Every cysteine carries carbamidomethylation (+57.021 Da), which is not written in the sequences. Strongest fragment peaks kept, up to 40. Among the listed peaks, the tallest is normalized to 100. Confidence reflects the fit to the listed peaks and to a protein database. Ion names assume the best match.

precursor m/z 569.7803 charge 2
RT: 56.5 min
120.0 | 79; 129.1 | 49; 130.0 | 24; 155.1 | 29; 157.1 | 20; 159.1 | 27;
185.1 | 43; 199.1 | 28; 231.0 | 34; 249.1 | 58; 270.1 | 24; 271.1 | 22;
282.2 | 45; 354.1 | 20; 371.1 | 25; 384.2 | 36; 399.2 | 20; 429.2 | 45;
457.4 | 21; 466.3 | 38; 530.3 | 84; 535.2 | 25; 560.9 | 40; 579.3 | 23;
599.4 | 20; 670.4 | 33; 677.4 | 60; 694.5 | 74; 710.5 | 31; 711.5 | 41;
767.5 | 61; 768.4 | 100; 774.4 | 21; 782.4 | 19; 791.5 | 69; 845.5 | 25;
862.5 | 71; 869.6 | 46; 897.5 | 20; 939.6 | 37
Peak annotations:
| m/z | ion |
|---|---|
| 120.0 | imm(F) |
| 185.1 | y1 |
| 249.1 | a2 |
| 282.2 | y2 |
| 429.2 | y3 |
| 530.3 | y4 |
| 560.9 | parent-H2O++ |
| 677.4 | y5 |
| 710.5 | b6 |
| 774.4 | y6-NH3 |
| 791.5 | y6 |
| 845.5 | y7-NH3 |
| 862.5 | y7 |
Rank 1: EFANFTFPR[Label:13C(6)15N(4)]
Conf.: firm, 99%
Modifications: a heavy SILAC label on R9 | Calculated mass: 1137.5483 Da | Intensity explained: 42% | Backbone bonds with an ion: 7 of 8 | Protein match: Sorting nexin-27 (SNX27, Q96L92) | Residues whose order the peaks leave open: E1-F2

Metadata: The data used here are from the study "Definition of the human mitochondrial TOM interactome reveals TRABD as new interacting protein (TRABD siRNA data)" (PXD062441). Biological source: Homo sapiens. Recorded for this sample: strain: HEK293 Flp-In T-REx; material: whole cell lysate; medium: SILAC DMEM high glucose with 10% dialyzed FBS; time: 72 h after siRNA transfection; silac mix: TRABD siRNA versus non-targeting siRNA. Proteolysis: trypsin. Acquisition details: instrument Orbitrap Ascend, fragmentation HCD. The fragment scans are low resolution (about ±0.5 m/z).